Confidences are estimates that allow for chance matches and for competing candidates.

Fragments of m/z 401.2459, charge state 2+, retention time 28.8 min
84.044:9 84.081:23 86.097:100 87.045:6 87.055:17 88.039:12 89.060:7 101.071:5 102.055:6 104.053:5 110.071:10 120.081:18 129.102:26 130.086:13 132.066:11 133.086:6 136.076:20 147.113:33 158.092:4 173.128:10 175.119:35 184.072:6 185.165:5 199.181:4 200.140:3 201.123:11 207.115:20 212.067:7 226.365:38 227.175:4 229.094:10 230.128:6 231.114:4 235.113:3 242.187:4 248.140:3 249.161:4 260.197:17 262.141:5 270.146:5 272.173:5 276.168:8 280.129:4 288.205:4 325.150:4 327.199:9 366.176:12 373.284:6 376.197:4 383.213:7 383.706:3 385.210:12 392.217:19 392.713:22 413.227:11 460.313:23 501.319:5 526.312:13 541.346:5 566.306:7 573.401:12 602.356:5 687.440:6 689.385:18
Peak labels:
ion	m/z
y1 +K	147.113
y2 +L	260.197
y3 +I	373.284
y4 +S	460.313
y5 +I	573.401
y6 +N	687.440
b2 +NN	229.094
y1-H2O	129.102
y1-NH3	130.086
y2-H2O	242.187
b2-NH3	212.067
b3-NH3	325.150
a1	87.055
immonium K-NH3	84.081
immonium L/I	86.097
Likeliest peptide: NNISILK
Probability correct: 0.99
Modified residues: none
Formula: C35H64N10O11
Theoretical neutral mass: 800.4756 Da
Mass error: +2.0 ppm
Intensity explained: 40%
Species: Homo sapiens

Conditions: Source species: Homo sapiens. The sample: strain: MCF7; material: cells; extract: pan-14-3-3 immunoprecipitation. Proteolysis was carried out with trypsin. Acquired on Orbitrap Exploris 480 with HCD.